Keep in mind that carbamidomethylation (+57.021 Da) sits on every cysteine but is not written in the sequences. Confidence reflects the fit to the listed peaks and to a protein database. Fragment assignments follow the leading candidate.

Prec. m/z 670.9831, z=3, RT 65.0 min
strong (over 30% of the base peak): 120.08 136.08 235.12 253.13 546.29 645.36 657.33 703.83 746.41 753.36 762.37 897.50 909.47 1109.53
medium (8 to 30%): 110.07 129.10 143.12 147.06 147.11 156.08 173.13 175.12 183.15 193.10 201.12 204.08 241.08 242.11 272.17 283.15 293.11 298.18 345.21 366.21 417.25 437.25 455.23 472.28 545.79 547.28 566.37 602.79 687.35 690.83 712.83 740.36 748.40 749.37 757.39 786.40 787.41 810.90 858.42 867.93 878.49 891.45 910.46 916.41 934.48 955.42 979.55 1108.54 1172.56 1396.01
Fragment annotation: 175.12 (y1 +R), 417.25 (y3 +LE), 546.29 (y4 +E), 645.36 (y5 +V), 746.41 (y6 +T), 909.47 (y7 +Y), 283.15 (b3 +GPQ), 455.23 (b5 +AT), 955.42 (b9), 891.45 (y7-H2O), 120.08 (Imm-F), 136.08 (Imm-Y)
Putative IDs:
* GPQATQEQDFYTVELER (confidence 0.99)
Elemental formula: C87H131N23O32
Calculated mass: 2009.9330 Da
Error: -2.8 ppm
Explained intensity: 30%
Bond coverage: 9 of 16
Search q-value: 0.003
Residues the ladder does not order: G1-Q3, A4-T5, Q6-D9, L15-E16

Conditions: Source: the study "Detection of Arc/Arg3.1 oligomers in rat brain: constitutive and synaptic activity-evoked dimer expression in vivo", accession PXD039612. The sample derives from Rattus norvegicus. Proteins were digested with trypsin. Data were collected with HCD fragmentation on Orbitrap Exploris 480.